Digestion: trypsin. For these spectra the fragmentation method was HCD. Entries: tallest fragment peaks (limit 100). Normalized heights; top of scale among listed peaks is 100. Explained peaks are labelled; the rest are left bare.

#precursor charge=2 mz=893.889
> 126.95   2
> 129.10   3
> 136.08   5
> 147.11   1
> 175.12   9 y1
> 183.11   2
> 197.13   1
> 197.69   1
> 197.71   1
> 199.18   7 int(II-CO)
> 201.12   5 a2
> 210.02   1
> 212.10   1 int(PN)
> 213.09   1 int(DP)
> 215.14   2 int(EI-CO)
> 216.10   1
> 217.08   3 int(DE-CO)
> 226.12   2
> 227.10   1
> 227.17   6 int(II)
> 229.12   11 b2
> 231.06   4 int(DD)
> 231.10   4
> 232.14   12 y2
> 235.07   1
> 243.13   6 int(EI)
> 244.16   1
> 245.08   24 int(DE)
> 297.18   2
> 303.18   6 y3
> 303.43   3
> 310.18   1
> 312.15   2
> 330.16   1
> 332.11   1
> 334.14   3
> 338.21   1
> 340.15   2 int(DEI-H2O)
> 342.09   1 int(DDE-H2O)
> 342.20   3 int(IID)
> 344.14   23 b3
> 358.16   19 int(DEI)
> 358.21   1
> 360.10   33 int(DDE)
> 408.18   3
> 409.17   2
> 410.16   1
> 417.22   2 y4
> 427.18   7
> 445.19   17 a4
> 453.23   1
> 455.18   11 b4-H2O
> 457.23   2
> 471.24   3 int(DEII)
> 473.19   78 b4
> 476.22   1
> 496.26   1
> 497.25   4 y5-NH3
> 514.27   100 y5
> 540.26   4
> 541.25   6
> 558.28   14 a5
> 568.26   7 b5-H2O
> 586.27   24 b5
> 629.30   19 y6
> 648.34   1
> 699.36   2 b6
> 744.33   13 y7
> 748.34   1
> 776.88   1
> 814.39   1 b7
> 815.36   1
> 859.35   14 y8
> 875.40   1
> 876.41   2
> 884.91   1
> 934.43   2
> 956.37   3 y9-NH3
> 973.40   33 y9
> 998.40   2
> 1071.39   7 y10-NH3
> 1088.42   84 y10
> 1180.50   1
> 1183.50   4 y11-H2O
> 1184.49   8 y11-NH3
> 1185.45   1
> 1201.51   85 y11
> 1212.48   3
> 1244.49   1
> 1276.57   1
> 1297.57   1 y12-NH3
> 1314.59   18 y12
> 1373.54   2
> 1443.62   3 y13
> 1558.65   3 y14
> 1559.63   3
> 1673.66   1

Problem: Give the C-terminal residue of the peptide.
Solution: That is arginine (R).

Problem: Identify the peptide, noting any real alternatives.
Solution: IDDEIIDNDDDPNAGR
P(correct): 99%